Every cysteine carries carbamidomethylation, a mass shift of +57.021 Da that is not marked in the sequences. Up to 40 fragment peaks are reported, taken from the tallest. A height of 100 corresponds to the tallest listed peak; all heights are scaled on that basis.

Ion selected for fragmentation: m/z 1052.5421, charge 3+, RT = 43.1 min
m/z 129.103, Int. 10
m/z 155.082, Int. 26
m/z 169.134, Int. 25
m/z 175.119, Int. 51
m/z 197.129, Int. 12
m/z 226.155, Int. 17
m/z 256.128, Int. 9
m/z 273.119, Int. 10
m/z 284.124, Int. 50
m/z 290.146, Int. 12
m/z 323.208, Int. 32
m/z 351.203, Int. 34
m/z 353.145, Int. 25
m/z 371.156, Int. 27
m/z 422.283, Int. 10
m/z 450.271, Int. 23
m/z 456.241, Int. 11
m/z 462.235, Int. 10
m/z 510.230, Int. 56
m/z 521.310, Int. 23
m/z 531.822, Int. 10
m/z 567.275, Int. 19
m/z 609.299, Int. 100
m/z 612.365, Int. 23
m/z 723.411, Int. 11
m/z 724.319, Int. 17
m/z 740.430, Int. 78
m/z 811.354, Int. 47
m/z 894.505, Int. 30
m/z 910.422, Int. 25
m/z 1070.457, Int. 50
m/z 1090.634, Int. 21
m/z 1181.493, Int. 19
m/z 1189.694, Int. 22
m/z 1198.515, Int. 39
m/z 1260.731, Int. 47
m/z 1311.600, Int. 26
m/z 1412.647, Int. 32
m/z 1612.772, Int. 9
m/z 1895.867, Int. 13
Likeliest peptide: KPSLSVQPGPVVAPGESLTLQCVSDVGYDR
How sure: almost certain, 99%
Modifications: only the fixed ones | Elemental formula: C137H223N37O46S | Precursor error: +2.4 ppm | Bond coverage: 19 of 29
Peaks accounted for:
609.299 y(5)
740.430 b(7)
510.230 y(4)
175.119 y(1)
284.124 internal-PGE
1070.457 y(9)
1260.731 b(13)
811.354 y(7)
1198.515 y(10)
351.203 internal-PGPV
1412.647 y(12)
894.505 b(9)
371.156 internal-PGES
155.082 internal-PG
1311.600 y(11)
910.422 y(8)
169.134 internal-PV-CO
450.271 internal-PGPVV
612.365 b(6)
521.310 internal-PGPVVA
1189.694 b(12)
1090.634 b(11)
1181.493 y(10)-NH3
724.319 y(6)
226.155 b(2)
1895.867 y(17)
197.129 internal-PV
290.146 y(2)
273.119 y(2)-NH3
1612.772 y(14)

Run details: Sample conditions: run type: standard. Dissociation method: HCD. The peptides are synthetic standards.